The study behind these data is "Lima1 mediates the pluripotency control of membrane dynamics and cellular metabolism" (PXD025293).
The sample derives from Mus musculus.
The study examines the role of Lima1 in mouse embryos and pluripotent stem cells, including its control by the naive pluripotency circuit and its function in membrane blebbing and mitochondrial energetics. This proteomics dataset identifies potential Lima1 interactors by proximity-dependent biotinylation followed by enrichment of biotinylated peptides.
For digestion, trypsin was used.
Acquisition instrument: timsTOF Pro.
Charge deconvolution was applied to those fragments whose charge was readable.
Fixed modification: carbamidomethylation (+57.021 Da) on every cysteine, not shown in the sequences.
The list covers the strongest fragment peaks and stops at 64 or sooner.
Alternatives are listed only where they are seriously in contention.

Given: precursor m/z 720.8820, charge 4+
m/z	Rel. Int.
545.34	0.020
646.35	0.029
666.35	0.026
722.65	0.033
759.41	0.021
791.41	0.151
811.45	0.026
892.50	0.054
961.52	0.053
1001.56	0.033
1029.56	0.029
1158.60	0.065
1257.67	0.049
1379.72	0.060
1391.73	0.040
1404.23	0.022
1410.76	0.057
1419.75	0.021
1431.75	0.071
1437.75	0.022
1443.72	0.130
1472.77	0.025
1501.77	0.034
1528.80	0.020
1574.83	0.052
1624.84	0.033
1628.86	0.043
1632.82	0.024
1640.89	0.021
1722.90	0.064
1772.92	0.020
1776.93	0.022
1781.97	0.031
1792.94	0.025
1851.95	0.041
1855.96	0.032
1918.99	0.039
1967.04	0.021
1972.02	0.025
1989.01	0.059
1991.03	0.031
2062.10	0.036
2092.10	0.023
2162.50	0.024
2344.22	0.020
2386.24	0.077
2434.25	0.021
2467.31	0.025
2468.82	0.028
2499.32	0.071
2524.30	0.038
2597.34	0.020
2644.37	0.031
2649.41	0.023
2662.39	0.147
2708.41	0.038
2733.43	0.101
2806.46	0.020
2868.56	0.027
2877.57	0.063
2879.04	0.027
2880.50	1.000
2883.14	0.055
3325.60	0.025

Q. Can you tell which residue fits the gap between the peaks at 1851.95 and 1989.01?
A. The spacing of 137.06 matches histidine (H), whose residue mass is 137.06.

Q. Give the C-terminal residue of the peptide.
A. The residue is lysine (K).

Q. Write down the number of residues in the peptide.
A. 25 residues.

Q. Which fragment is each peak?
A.
791.41  y7
892.50  b8
961.52  y9
1001.56  a9
1029.56  b9
1158.60  b10
1257.67  b11
1628.86  b14
1722.90  y15
1851.95  y16
1989.01  y17
1991.03  b17
2386.24  y21
2499.32  y22
2644.37  y23-H2O
2662.39  y23
2733.43  y24
2880.50  p

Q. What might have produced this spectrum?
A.
1. FAYLGRLAHEVGWKYQAVTATLEEK (0.98)

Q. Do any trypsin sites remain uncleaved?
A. 2: after R6 and K14.